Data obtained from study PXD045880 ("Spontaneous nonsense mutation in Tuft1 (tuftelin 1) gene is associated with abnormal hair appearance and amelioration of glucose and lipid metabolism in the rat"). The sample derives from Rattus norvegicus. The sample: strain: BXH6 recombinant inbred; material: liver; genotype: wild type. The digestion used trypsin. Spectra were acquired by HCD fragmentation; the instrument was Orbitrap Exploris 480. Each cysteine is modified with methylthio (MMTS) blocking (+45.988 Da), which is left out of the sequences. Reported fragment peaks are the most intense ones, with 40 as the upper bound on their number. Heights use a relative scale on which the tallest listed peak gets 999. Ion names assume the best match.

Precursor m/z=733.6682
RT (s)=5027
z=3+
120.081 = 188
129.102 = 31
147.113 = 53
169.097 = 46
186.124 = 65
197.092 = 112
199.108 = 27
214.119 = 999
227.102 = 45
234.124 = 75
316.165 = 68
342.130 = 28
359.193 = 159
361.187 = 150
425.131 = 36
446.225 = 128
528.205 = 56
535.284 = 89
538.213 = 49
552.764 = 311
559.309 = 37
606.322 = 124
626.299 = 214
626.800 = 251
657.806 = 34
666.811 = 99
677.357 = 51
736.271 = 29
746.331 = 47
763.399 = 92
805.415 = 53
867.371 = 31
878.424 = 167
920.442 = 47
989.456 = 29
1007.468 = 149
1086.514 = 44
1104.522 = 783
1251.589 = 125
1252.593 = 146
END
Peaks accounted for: y5 = 535.284, y6 = 606.322, y7 = 677.357, y9 = 805.415, y10 = 920.442, y11 = 1007.468, y15++ = 666.811, b5 = 538.213, b8 = 867.371, y11-H2O = 989.456, y15-H2O++ = 657.806, Imm-F = 120.081
Plausible peptides:
- IGCFALSEPGNGSDAGAASTTAR - strong
Monoisotopic mass: 2197.9732 Da
Precursor mass error: +4.3 ppm
Matched intensity: 18%
Precursor neutral mass: 2197.983 Da
Order not shown by the fragments: I1-A5, L6-E8, P9-G12, A15-G16, S19-R23